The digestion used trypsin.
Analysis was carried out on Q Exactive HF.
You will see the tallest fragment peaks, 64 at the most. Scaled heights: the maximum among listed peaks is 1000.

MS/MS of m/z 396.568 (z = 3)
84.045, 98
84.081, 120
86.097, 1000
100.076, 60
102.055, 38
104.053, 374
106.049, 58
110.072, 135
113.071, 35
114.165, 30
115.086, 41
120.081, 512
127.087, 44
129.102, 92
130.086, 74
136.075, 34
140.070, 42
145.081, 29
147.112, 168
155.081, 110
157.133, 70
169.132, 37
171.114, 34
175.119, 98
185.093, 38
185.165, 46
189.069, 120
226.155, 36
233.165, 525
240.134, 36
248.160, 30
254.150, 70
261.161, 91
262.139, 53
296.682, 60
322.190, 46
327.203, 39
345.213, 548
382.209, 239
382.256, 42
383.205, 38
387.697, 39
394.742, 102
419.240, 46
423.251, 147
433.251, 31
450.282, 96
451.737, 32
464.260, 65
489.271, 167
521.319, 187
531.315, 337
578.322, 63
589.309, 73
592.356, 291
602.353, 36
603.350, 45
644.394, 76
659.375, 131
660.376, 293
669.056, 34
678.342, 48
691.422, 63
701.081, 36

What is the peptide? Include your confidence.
{"QTIGPVAAFRK": "confident"}

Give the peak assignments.
84.05 = Imm-Q-NH3, 84.08 = Imm-K-NH3, 86.10 = Imm-L/I, 120.08 = Imm-F, 129.10 = y(1)-H2O, 130.09 = y(1)-NH3, 147.11 = y(1), 254.15 = int. GPV, 261.16 = y(4)++, 296.68 = y(5)++, 382.21 = b(4)-H2O, 394.74 = y(7)++, 423.25 = y(8)++, 433.25 = y(3)-NH3, 450.28 = y(3), 521.32 = y(4), 578.32 = b(6)-H2O, 592.36 = y(5), 691.42 = y(6)

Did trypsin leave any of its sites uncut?
1: after R10.